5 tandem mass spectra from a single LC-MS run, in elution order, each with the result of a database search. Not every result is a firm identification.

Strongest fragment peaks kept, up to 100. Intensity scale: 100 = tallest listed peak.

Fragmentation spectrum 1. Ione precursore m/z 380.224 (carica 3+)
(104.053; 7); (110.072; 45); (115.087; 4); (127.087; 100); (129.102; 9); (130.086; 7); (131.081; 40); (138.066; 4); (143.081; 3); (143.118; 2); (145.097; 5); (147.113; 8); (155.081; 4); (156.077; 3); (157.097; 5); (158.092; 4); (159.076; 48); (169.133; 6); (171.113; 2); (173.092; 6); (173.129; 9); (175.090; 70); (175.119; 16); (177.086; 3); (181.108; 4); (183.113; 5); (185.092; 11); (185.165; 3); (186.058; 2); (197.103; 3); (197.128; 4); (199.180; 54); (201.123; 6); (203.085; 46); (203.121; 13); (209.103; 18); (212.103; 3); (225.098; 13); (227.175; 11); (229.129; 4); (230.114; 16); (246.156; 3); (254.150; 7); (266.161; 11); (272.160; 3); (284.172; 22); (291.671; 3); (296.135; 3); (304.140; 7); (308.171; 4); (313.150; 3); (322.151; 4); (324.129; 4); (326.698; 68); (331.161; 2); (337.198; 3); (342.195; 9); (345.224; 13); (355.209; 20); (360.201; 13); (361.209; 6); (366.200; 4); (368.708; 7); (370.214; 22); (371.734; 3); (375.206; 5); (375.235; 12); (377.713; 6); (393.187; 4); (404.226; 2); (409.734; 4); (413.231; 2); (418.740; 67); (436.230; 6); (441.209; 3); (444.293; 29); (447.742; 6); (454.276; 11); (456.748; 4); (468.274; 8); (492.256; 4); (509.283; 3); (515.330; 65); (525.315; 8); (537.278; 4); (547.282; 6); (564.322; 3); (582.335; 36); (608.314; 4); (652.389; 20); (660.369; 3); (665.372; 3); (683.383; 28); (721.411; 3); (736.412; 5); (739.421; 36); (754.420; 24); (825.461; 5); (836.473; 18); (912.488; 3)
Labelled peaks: 147.11 [y1] | 284.17 [y2] | 355.21 [y3] | 454.28 [y4] | 525.32 [y5] | 582.34 [y6] | 291.67 [y6++] | 683.38 [y7] | 342.20 [y7++] | 754.42 [y8] | 377.71 [y8++] | 825.46 [y9] | 413.23 [y9++] | 912.49 [y10] | 456.75 [y10++] | 227.18 [b2] | 129.10 [y1-H2O] | 130.09 [y1-NH3] | 266.16 [y2-H2O] | 337.20 [y3-H2O] | 665.37 [y7-H2O] | 736.41 [y8-H2O] | 368.71 [y8-H2O++] | 404.23 [y9-H2O++] | 447.74 [y10-H2O++] | 199.18 [a2] | 212.10 [int SAA-H2O] | 230.11 [int SAA] | 254.15 [int LSA-H2O] | 272.16 [int LSA] | 308.17 [int VAH] | 331.16 [int SAAT] | 110.07 [H immonium]
Hits:
1. LLSAATGAVAHK (confident)
Share of listed intensity explained: 29%; Bonds covered: 10 of 11

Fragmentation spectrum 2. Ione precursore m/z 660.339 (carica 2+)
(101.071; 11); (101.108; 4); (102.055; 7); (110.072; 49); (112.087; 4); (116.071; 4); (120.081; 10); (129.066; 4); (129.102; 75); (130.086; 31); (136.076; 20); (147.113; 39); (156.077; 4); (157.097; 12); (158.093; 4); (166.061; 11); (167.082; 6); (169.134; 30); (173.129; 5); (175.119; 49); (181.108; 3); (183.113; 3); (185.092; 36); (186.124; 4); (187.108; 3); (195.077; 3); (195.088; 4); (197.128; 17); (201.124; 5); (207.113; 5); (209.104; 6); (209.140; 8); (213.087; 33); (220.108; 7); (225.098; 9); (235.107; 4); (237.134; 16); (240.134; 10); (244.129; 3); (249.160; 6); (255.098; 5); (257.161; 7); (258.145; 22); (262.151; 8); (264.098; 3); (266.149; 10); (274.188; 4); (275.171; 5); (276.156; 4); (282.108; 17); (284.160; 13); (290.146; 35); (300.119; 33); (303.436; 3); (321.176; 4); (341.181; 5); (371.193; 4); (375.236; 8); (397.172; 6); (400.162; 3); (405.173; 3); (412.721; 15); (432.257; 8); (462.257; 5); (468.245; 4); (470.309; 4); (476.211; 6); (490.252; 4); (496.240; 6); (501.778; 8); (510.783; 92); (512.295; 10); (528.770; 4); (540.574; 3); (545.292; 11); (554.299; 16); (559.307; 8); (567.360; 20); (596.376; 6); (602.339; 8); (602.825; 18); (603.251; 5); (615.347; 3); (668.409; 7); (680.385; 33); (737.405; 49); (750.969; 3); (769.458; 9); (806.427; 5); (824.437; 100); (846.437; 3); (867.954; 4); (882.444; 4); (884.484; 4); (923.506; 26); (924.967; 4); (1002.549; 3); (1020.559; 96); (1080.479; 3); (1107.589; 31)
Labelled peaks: 175.12 [y1] | 262.15 [y2] | 375.24 [y3] | 512.30 [y4] | 680.39 [y6] | 737.41 [y7] | 824.44 [y8] | 412.72 [y8++] | 923.51 [y9] | 462.26 [y9++] | 1020.56 [y10] | 510.78 [y10++] | 1107.59 [y11] | 554.30 [y11++] | 602.83 [y12++] | 213.09 [b2] | 300.12 [b3] | 397.17 [b4] | 496.24 [b5] | 158.09 [y1-NH3] | 806.43 [y8-H2O] | 1002.55 [y10-H2O] | 501.78 [y10-H2O++] | 545.29 [y11-H2O++] | 195.08 [b2-H2O] | 282.11 [b3-H2O] | 185.09 [a2] | 468.25 [a5] | 169.13 [int PV-CO] | 173.13 [int LS-CO] | 181.11 [int AH-CO] | 183.11 [int LS-H2O] | 187.11 [int VS] | 197.13 [int PV] | 201.12 [int LS] | 209.10 [int AH] | 244.13 [int VSG] | 266.15 [int SPV-H2O] | 284.16 [int SPV] | 341.18 [int PVSG] | 371.19 [int SPVS] | 110.07 [H immonium] | 112.09 [R-NH3 immonium]
Hits:
1. DPSPVSGPAHLSR (confident)
Share of listed intensity explained: 62%; Bonds covered: 11 of 12

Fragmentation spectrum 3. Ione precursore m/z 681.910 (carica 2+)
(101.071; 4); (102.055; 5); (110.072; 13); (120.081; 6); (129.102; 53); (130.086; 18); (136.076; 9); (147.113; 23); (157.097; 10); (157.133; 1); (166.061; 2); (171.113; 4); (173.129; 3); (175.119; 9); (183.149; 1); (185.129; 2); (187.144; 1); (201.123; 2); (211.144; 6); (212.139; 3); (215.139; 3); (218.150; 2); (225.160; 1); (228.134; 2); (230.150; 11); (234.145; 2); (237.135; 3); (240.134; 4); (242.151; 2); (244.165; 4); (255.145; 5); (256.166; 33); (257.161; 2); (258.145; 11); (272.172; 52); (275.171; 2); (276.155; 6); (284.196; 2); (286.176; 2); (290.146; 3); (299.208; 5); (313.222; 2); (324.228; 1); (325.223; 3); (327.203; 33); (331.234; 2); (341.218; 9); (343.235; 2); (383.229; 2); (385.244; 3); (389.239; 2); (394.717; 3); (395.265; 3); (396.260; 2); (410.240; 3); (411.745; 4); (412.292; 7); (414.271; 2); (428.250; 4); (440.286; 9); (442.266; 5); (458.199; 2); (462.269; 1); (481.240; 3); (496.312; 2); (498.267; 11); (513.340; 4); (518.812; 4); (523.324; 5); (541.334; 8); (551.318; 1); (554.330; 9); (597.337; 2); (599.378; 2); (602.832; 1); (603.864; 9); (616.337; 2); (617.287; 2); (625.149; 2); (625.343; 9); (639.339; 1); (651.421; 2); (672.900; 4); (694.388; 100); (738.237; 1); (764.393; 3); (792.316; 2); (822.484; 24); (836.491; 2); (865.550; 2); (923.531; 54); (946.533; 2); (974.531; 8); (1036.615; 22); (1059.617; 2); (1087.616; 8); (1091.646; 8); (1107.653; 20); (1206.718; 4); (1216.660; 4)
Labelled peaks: 175.12 [y1] | 272.17 [y2] | 498.27 [y4] | 597.34 [y5] | 694.39 [y6] | 822.48 [y7] | 411.75 [y7++] | 923.53 [y8] | 462.27 [y8++] | 1036.62 [y9] | 518.81 [y9++] | 1107.65 [y10] | 554.33 [y10++] | 1206.72 [y11] | 603.86 [y11++] | 157.10 [b2] | 256.17 [b3] | 327.20 [b4] | 440.29 [b5] | 541.33 [b6] | 865.55 [b9] | 1091.65 [b11] | 255.15 [y2-NH3] | 481.24 [y4-NH3] | 523.32 [b6-H2O] | 651.42 [b7-H2O] | 129.10 [a2] | 299.21 [a4] | 412.29 [a5] | 513.34 [a6] | 672.90 [parent-H2O++] | 157.13 [int AL-CO] | 171.11 [int VA] | 185.13 [int AL] | 187.14 [int LT-CO] | 212.14 [int TK-H2O] | 215.14 [int LT] | 230.15 [int TK] | 284.20 [int VAL] | 286.18 [int ALT] | 325.22 [int KPV] | 343.24 [int LTK] | 385.24 [int VALT] | 414.27 [int ALTK] | 102.06 [E immonium]
Hits:
1. GVVALTKPVPEPR (confident)
Share of listed intensity explained: 71%; Bonds covered: 10 of 12

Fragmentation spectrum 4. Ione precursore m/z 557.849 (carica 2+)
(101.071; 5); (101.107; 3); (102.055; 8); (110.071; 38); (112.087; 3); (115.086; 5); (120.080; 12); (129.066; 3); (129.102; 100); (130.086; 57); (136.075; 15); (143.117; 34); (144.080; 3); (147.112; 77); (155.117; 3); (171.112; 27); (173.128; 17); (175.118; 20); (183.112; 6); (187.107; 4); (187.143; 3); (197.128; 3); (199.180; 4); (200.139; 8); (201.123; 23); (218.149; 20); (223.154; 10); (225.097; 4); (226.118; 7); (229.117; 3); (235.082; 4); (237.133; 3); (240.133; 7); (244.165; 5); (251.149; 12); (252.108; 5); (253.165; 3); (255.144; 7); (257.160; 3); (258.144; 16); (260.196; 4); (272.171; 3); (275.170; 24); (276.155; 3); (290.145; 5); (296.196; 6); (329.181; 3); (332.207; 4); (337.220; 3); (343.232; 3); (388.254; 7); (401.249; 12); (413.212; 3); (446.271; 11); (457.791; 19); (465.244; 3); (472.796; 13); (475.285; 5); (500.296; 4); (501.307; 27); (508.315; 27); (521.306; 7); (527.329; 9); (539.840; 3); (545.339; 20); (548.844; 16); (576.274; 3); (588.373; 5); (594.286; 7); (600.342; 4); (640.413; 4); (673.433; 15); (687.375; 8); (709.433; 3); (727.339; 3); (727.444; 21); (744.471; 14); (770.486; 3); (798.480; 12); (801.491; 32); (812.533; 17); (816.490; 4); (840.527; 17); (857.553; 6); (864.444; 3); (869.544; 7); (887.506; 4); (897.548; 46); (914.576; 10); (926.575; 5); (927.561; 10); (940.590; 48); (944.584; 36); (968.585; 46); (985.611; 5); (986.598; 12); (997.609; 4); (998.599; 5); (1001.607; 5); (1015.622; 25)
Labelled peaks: 147.11 [y1] | 218.15 [y2] | 388.25 [y4] | 244.17 [y5++] | 744.47 [y7] | 857.55 [y8] | 944.58 [y9] | 472.80 [y9++] | 171.11 [b2] | 258.14 [b3] | 727.44 [b7] | 897.55 [b9] | 968.59 [b10] | 129.10 [y1-H2O] | 130.09 [y1-NH3] | 200.14 [y2-H2O] | 201.12 [y2-NH3] | 840.53 [y8-NH3] | 926.58 [y9-H2O] | 927.56 [y9-NH3] | 240.13 [b3-H2O] | 709.43 [b7-H2O] | 143.12 [a2] | 940.59 [a10] | 548.84 [parent-H2O++] | 101.11 [K immonium] | 112.09 [R-NH3 immonium]
Hits:
1. GLSLTRVGLAK (tentative)
2. GLSLRTVGLAK (tentative)
3. GLSLTRVLGAK (doubtful)

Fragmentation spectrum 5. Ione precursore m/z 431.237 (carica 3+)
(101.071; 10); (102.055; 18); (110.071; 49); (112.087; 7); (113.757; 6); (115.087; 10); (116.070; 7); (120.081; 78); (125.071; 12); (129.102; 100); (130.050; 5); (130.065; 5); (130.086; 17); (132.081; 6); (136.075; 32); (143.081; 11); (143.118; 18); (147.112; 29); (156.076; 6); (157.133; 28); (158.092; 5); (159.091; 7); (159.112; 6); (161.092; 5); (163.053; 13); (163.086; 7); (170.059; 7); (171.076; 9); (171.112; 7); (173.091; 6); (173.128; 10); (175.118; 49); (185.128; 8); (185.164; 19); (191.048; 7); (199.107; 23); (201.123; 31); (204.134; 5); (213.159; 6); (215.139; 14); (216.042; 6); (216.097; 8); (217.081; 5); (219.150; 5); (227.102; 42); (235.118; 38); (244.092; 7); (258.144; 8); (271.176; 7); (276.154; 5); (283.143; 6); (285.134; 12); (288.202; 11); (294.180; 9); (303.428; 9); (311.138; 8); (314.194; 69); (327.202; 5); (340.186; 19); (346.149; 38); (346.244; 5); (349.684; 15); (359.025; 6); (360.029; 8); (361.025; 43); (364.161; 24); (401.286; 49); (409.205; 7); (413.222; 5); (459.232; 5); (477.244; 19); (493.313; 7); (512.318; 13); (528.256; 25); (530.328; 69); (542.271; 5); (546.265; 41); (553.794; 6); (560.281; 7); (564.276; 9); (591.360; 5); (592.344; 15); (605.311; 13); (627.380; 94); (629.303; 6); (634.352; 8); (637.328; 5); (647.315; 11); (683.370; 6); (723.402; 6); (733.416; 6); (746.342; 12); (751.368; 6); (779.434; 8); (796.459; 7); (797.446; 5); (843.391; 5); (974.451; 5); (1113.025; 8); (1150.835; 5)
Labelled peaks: 175.12 [y1] | 288.20 [y2] | 401.29 [y3] | 530.33 [y4] | 627.38 [y5] | 314.19 [y5++] | 235.12 [b2] | 364.16 [b3] | 477.24 [b4] | 564.28 [b5] | 158.09 [y1-NH3] | 271.18 [y2-NH3] | 512.32 [y4-H2O] | 797.45 [y7-H2O] | 346.15 [b3-H2O] | 459.23 [b4-H2O] | 546.27 [b5-H2O] | 647.32 [b6-H2O] | 340.19 [int PEL] | 102.06 [E immonium] | 110.07 [H immonium] | 112.09 [R-NH3 immonium]
Hits:
1. HPELSTPELLR (confident)
Share of listed intensity explained: 40%; Bonds covered: 9 of 10

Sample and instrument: The digest was prepared with trypsin. The instrument was Q Exactive HF-X.